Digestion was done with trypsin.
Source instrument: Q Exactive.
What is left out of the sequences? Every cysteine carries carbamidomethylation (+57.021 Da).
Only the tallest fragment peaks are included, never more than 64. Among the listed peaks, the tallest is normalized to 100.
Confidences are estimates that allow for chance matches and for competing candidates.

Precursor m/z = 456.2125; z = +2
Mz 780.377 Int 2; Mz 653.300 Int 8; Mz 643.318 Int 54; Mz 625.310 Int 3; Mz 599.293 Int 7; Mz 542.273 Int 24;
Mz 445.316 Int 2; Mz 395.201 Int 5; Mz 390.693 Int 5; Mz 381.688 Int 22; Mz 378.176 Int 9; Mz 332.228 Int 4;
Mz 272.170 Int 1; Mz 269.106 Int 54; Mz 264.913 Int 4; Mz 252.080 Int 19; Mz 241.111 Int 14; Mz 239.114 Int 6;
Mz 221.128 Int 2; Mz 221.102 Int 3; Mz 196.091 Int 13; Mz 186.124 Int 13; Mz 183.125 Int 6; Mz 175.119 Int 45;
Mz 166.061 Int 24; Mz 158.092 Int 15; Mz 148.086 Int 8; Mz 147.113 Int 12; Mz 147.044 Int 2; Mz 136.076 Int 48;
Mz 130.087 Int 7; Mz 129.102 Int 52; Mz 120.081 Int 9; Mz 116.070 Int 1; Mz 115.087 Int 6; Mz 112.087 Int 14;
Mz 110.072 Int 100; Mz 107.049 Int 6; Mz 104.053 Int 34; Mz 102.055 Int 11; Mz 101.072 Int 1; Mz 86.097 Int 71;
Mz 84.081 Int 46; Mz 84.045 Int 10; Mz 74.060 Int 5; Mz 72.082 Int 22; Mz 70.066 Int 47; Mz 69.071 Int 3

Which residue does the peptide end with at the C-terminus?
Arginine [R].

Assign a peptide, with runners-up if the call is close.
MHTFGYR (confidence 99%)

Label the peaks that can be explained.
Imm-H 110.07; b2 269.11; y5 643.32; Imm-Y 136.08; y1 175.12; Imm-M 104.05; y4 542.27; y6-H2O²⁺ 381.69; y1-NH3 158.09; a2 241.11; Imm-R-NH3 112.09; Imm-F 120.08; y3-NH3 378.18; internal HT 239.11; Imm-T 74.06; y6²⁺ 390.69; y3 395.20; internal HT-H2O 221.10; y5-H2O 625.31; y6 780.38

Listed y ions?
y1, y3, y4, y5 and y6.

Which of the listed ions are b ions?
b2.